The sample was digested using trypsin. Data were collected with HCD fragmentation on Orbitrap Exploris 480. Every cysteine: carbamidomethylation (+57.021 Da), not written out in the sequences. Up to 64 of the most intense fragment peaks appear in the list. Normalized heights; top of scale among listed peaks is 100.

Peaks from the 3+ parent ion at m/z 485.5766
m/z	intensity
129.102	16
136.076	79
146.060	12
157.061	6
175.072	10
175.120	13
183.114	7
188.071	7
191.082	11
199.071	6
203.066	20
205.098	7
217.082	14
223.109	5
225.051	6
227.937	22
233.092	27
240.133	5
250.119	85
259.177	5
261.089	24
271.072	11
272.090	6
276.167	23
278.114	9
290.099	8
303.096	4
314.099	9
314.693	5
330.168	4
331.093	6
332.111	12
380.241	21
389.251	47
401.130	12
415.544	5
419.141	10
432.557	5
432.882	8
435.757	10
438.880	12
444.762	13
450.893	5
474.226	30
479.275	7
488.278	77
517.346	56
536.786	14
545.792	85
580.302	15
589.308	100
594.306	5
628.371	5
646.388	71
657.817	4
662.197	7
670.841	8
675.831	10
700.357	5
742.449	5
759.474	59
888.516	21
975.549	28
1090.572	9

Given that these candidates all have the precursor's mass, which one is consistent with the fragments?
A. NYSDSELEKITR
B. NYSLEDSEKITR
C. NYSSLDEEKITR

Answer: A
Matched ions (b and y): 17 for A, 11 for B and 11 for C.

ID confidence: high
Peak annotations: 175.120 y1; 276.167 y2; 389.251 y3; 517.346 y4; 259.177 y4^2; 646.388 y5; 759.474 y6; 380.241 y6^2; 888.516 y7; 444.762 y7^2; 975.549 y8; 488.278 y8^2; 1090.572 y9; 545.792 y9^2; 589.308 y10^2; 670.841 y11^2; 278.114 b2; 314.693 y5-H2O^2; 742.449 y6-NH3; 435.757 y7-H2O^2; 479.275 y8-H2O^2; 536.786 y9-H2O^2; 580.302 y10-H2O^2; 261.089 b2-NH3; 250.119 a2; 175.072 SD-CO internal; 199.071 SE-H2O internal; 203.066 SD internal; 217.082 SE internal; 272.090 SDS-H2O internal; 290.099 SDS internal; 314.099 DSE-H2O internal; 330.168 SEL internal; 332.111 DSE internal; 419.141 SDSE internal; 136.076 imm. Y